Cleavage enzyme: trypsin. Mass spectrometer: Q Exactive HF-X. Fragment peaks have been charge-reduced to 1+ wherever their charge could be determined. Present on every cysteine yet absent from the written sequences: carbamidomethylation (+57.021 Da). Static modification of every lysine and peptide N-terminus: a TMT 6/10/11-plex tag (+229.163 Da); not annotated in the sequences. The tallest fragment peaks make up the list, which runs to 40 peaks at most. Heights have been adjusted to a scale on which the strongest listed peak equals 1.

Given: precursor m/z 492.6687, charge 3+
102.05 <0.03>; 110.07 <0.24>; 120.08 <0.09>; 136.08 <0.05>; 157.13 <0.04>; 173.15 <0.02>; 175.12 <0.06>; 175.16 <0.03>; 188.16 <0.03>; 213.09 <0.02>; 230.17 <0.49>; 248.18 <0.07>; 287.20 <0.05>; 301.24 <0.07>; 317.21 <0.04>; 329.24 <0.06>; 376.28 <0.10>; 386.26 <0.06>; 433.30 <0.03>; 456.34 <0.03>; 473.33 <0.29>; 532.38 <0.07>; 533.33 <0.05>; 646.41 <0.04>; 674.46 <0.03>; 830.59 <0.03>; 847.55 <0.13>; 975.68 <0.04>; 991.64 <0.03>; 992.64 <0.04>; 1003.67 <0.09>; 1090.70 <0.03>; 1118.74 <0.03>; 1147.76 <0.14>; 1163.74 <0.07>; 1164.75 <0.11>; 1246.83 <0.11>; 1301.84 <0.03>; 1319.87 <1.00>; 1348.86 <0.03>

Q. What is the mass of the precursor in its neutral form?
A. 1474.984 Da, calculated as (m/z − 1.00728) × 3.

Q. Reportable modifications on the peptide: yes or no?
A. No reportable modification.

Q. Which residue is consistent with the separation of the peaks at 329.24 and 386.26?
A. The interval measures 57.02 and matches glycine (G), residue mass 57.02.

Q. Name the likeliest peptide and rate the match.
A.
- VGFLKPK - 0.99

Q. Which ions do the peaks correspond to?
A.
  120.08 immonium F
  230.17 cleaved tag
  301.24 a1
  329.24 b1
  376.28 y1
  386.26 b2
  473.33 y2
  533.33 b3
  646.41 b4
  830.59 y3
  975.68 a5
  1003.67 b5
  1147.76 y6

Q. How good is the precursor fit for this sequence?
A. Theoretical m/z = 492.6687, thus error = -0.1 ppm.

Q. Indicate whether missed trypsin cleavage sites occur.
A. Missed sites: 0.